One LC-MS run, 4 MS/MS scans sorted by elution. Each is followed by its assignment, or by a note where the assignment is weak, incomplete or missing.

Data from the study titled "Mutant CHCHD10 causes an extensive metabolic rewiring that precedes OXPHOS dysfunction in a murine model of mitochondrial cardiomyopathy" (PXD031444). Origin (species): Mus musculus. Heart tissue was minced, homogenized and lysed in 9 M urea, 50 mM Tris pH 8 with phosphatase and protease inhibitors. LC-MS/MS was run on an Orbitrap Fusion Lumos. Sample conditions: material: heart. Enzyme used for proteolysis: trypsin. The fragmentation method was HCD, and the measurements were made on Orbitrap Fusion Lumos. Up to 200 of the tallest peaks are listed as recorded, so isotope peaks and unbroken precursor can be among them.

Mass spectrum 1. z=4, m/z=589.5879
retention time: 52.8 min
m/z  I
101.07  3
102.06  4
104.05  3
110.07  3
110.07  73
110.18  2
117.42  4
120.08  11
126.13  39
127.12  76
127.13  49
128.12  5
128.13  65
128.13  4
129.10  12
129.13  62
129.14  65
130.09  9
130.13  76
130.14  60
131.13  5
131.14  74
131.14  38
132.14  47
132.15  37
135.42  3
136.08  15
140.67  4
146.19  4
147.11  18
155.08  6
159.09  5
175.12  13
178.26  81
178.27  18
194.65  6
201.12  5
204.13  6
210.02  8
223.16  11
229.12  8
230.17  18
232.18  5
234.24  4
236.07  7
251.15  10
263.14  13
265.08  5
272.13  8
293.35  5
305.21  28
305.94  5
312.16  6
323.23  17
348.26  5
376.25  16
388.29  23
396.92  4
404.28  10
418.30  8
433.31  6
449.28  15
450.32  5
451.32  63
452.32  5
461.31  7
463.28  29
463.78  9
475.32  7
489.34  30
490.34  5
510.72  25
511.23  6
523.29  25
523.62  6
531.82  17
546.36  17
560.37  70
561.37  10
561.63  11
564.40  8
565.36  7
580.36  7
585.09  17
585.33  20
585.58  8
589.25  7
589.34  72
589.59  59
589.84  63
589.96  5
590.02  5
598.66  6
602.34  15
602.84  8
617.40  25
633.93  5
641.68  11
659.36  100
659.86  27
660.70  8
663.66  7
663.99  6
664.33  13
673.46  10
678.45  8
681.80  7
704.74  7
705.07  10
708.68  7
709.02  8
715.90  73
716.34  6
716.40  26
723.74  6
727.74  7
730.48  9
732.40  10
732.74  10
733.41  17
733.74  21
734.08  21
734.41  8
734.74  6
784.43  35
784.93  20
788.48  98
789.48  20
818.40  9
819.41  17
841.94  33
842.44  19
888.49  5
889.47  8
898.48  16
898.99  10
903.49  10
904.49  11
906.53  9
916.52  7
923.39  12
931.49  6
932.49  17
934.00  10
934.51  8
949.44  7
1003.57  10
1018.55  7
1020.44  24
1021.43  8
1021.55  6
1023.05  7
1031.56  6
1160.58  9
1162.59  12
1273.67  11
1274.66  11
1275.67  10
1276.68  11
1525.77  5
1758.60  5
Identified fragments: 451.32 y1 +K[+304.2071], 580.36 y2 +E, 602.34 y7²⁺, 659.36 y8²⁺ +N, 715.90 y9²⁺ +L, 784.43 y10²⁺ +H, 523.29 y10³⁺, 841.94 y11²⁺ +D, 561.63 y11³⁺, 898.48 y12²⁺ +I, 934.00 y13²⁺ +A, 660.70 y14³⁺ +L, 376.25 b1 +[+304.2071]-A, 489.34 b2 +L, 560.37 b3 +A, 673.46 b4 +I, 788.48 b5 +D, 463.28 b6²⁺ +H, 888.49 b13²⁺, 433.31 y1-H2O, 889.47 y12-H2O²⁺, 348.26 a1, 585.09 parent-H2O⁴⁺, 585.33 parent-NH3⁴⁺, 589.59 parent⁴⁺, 201.12 int ID-CO, 223.16 int HL-CO, 229.12 int ID, 251.15 int HL, 101.07 immonium Q, 102.06 immonium E, 110.07 immonium H, 305.21 whole tag, 126.13 reporter, 127.12 reporter, 127.13 reporter, 128.12 reporter, 128.13 reporter, 128.13 reporter, 129.13 reporter, 129.14 reporter, 130.13 reporter, 130.14 reporter, 131.13 reporter, 131.14 reporter, 131.14 reporter, 132.14 reporter, 132.15 reporter, 452.32 y1+i, 463.78 b6²⁺+i, 490.34 b2+i, 523.62 y10³⁺+i, 561.37 b3+i, 585.58 parent-NH3⁴⁺+i, 589.84 parent⁴⁺+i, 602.84 y7²⁺+i, 659.86 y8²⁺+i, 716.40 y9²⁺+i, 784.93 y10²⁺+i, 789.48 b5+i, 842.44 y11²⁺+i, 898.99 y12²⁺+i
Candidate sequences:
1. [+304.2071]-ALAIDHLNED[-18.0106]QLREK[+304.2071] | tentative
2. [+304.2071]-ALAIDHLNE[-18.0106]DQLREK[+304.2071] | doubtful
The peaks do not settle the modification site.
Species: Mus musculus | Precursor neutral mass: 2354.322 Da

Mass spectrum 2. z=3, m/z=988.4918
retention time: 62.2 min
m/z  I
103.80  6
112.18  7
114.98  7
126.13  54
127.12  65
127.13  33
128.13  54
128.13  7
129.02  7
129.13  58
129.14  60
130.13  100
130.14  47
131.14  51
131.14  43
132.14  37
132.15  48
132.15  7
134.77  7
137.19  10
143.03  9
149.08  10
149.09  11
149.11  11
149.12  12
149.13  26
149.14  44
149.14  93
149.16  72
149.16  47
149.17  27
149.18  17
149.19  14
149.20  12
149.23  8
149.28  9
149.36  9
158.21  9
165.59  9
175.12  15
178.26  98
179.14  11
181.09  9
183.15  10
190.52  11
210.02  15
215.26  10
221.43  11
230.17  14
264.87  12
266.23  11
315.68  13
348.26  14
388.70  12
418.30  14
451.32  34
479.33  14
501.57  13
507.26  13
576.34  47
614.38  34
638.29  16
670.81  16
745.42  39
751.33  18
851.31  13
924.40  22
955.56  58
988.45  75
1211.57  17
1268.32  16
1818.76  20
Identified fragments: 451.32 y1 +K[+304.2071], 614.38 y2 +Y, 745.42 y3 +M, 955.56 y5 +PL, 576.34 b2 +[+304.2071]-RN[+0.9840], 507.26 b6²⁺, 638.29 b8²⁺ +M[+15.9949]D, 751.33 b10²⁺ +EP, 1211.57 b8-CH4SO, 126.13 reporter, 127.12 reporter, 127.13 reporter, 128.13 reporter, 128.13 reporter, 129.13 reporter, 129.14 reporter, 130.13 reporter, 130.14 reporter, 131.14 reporter, 131.14 reporter, 132.14 reporter, 132.15 reporter, 132.15 reporter
Candidate sequences:
1. [+304.2071]-RN[+0.9840]GHNEM[+15.9949]DEPMFTQPLMYK[+304.2071] | leaning
Precursor neutral mass: 2962.454 Da

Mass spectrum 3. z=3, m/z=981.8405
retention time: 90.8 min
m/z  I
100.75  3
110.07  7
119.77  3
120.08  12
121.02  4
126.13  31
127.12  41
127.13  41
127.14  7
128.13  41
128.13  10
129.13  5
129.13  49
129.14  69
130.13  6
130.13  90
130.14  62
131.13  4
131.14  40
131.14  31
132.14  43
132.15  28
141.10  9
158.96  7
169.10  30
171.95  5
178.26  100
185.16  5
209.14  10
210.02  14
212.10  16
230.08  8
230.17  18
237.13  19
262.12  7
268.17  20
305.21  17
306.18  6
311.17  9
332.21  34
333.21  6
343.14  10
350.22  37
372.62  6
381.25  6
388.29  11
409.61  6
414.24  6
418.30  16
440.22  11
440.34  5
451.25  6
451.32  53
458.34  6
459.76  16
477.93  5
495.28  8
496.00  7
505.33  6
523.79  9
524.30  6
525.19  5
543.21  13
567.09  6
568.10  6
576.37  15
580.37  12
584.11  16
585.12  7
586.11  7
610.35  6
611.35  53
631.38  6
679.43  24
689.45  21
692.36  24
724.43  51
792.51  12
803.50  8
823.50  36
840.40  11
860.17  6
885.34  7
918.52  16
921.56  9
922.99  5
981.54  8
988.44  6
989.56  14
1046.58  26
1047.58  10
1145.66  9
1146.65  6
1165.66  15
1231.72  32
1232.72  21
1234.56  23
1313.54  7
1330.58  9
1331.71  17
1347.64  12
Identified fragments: 451.32 y1 +K[+304.2071], 611.35 y2 +C[+57.0215], 306.18 y2²⁺, 724.43 y3 +L, 823.50 y4 +V, 1165.66 y8, 237.13 b2 +HV, 350.22 b3 +I, 692.36 b6 +PMN, 1234.56 b11, 1347.64 b12 +L, 840.40 b15²⁺ +FNA, 332.21 b3-H2O, 209.14 a2, 230.08 int GDG, 343.14 int PMN, 543.21 int PNTDD, 110.07 immonium H, 120.08 immonium F, 305.21 whole tag, 126.13 reporter, 127.12 reporter, 127.13 reporter, 127.14 reporter, 128.13 reporter, 128.13 reporter, 129.13 reporter, 129.13 reporter, 129.14 reporter, 130.13 reporter, 130.13 reporter, 130.14 reporter, 131.13 reporter, 131.14 reporter, 131.14 reporter, 132.14 reporter, 132.15 reporter, 333.21 b3-H2O+i
Candidate sequences:
1. HVIPMNPNTDDLFNAVGDGIVLC[+57.0215]K[+304.2071] | fairly confident
Calculated monoisotopic mass: 2942.4955 Da | Species: Mus musculus | Precursor neutral mass: 2942.500 Da | Order not shown by the fragments: H1-V2, P4-N6, P7-D11, F13-A15, G17-I20

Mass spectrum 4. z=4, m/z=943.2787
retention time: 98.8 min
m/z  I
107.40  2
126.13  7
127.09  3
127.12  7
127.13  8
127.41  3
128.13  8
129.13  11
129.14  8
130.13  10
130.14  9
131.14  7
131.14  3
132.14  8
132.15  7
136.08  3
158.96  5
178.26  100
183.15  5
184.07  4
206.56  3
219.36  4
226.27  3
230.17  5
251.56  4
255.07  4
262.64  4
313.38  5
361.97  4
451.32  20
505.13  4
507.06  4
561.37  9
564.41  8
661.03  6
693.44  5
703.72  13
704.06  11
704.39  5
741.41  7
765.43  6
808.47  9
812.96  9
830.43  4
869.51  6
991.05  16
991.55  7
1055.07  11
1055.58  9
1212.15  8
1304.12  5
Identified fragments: 451.32 y1 +K[+304.2071], 564.41 y2 +L, 693.44 y3 +E, 808.47 y4 +D, 561.37 b4²⁺, 812.96 b9²⁺, 869.51 b10²⁺ +L, 991.05 b12²⁺ +QD, 661.03 b12³⁺, 1055.07 b13²⁺ +Q, 703.72 b13³⁺, 741.41 b14³⁺ +I, 765.43 y11-H2O²⁺, 126.13 reporter, 127.12 reporter, 127.13 reporter, 128.13 reporter, 129.13 reporter, 129.14 reporter, 130.13 reporter, 130.14 reporter, 131.14 reporter, 131.14 reporter, 132.14 reporter, 132.15 reporter, 704.06 b13³⁺+i, 704.39 b13³⁺+2i, 991.55 b12²⁺+i, 1055.58 b13²⁺+i
Candidate sequences:
1. [+304.2071]-RK[+304.2071]LDGETTDLQDQIAELQAQVDELK[+304.2071] selected as M+1 | fairly confident
Calculated monoisotopic mass: 3768.0727 Da | Species: Mus musculus | Precursor neutral mass: 3769.086 Da (M+1 peak) | Order not shown by the fragments: R1-D4, G5-D9, Q11-D12, A15-V21